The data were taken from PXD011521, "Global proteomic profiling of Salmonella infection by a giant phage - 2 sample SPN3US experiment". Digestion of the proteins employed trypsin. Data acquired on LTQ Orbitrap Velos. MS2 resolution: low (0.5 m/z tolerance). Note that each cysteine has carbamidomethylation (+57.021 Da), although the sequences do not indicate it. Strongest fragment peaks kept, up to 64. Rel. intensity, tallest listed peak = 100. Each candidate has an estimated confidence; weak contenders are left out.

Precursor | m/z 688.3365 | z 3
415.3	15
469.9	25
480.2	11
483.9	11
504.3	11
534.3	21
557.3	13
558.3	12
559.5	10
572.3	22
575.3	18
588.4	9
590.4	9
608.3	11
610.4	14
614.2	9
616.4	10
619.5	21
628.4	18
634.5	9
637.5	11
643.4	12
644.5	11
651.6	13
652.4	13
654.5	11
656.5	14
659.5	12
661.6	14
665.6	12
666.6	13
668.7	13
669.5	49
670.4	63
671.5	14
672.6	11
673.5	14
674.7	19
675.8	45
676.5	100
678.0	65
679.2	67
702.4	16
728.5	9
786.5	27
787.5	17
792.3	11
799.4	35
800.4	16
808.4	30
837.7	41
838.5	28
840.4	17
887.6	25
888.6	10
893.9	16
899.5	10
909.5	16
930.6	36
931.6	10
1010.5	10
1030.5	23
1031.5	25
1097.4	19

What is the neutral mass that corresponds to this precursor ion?
Take the m/z, subtract 1.00728, multiply what remains by 3, and you get 2061.988 Da.

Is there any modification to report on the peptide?
Nope.

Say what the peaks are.
y4 480.2, b8²⁺ 483.9, y5 608.3, b11²⁺ 628.4, y12²⁺ 654.5, y6 679.2, b13²⁺ 728.5, b14²⁺ 792.3, y7 808.4, y16²⁺ 893.9, y8 909.5, b16²⁺ 930.6, y9 1010.5, y10 1097.4

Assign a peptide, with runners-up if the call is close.
YIEVHNPLSTTEAQFEGK
Assignment confidence: 99%